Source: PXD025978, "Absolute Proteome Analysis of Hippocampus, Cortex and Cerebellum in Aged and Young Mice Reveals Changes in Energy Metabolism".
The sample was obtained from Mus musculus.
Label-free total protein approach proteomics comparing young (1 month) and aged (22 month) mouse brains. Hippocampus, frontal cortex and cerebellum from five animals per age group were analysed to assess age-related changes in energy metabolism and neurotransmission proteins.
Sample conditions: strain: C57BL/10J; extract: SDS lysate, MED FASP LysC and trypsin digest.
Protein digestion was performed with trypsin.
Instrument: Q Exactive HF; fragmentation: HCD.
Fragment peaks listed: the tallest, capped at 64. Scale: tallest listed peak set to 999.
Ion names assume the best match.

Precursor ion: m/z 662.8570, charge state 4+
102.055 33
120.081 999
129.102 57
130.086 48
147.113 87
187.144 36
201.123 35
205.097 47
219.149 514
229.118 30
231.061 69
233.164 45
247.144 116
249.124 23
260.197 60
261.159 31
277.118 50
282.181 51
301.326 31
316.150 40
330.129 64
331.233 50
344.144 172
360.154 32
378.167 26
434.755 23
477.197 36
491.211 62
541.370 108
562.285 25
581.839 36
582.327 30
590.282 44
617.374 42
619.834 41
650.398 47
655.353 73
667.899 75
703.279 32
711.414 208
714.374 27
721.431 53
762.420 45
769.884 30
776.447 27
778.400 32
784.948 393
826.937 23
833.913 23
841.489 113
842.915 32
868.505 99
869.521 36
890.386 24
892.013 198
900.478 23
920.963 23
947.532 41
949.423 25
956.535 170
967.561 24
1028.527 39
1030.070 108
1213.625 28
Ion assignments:
- 147.113: y1+ +K
- 260.197: y2+ +I
- 331.233: y3+ +A
- 541.370: y5+ +PL
- 617.374: y12++
- 667.899: y13++ +T
- 711.414: y14++ +S
- 784.948: y15++ +F
- 841.489: y16++ +I
- 892.013: y17++ +T
- 956.535: y18++ +E
- 1030.070: y19++ +F
- 247.144: b2+ +FV
- 477.197: b4+ +DD
- 590.282: b5+ +L
- 129.102: y1-H2O+
- 130.086: y1-NH3+
- 947.532: y18-H2O++
- 949.423: b8-H2O+
- 219.149: a2+
- 562.285: a5+
- 201.123: DL-CO internal
- 229.118: DL internal
- 231.061: DD internal
- 233.164: LF-CO internal
- 249.124: FE-CO internal
- 261.159: LF internal
- 277.118: FE internal
- 282.181: ALP internal
- 330.129: VDD internal
- 344.144: DDL internal
- 360.154: FET-H2O internal
- 378.167: FET internal
- 491.211: DDLF internal
- 102.055: Imm-E
- 120.081: Imm-F
Plausible peptides:
1. FVDDLFETIFSTAHRGSALPLAIK (high)
Elemental formula: C123H190N30O35; Calculated monoisotopic mass: 2647.4010 Da; Precursor error: -0.8 ppm; Stretches of unproven order: F1-V2, A13-L19, P20-L21
Likely interfering peptide: FGVEQDVDMVFASFIRK (3+), giving b2+ 205.097, y5+ 650.398, y6+ 721.431, y7+ 868.505, b8+ 890.386